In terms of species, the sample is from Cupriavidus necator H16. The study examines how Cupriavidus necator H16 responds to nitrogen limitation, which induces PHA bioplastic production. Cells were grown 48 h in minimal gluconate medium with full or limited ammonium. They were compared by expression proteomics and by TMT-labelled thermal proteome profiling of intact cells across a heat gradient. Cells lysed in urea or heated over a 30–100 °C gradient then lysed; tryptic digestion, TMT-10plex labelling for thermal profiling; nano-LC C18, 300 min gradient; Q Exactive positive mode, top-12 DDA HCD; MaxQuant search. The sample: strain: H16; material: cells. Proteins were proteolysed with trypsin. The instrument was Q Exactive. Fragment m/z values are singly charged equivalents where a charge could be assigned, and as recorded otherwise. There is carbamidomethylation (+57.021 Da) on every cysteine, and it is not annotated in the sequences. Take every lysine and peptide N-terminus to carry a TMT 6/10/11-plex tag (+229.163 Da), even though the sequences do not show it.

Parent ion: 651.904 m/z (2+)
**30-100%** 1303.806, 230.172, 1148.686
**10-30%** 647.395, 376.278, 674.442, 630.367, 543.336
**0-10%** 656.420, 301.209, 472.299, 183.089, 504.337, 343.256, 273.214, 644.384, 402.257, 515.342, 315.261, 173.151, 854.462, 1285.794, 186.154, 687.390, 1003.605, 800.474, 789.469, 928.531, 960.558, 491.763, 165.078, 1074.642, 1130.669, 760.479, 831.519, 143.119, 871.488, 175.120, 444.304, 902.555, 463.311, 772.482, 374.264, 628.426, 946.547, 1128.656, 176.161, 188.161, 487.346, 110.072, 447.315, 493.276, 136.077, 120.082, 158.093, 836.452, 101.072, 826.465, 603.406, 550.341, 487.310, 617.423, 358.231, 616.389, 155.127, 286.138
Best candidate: IEALPSSK (very strong, 99%)
Modified residues: only the fixed ones
Formula: C53[13C]8H105N11[15N]2O17
Backbone bonds with an ion: 7 of 7
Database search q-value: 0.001
Protein: Isocitrate dehydrogenase [NADP] (icd2, Q0JZW1)
Location: 306-313
Neutral mass: 1301.793 Da
Residues whose order the peaks leave open: none
Peak labels: 376.278 y(1); 463.311 y(2); 550.341 y(3); 647.395 y(4); 760.479 y(5); 831.519 y(6); 960.558 y(7); 343.256 b(1); 472.299 b(2); 543.336 b(3); 656.420 b(4); 630.367 y(4)-NH3; 315.261 a(1); 444.304 a(2); 515.342 a(3); 628.426 a(4); 230.172 tag ion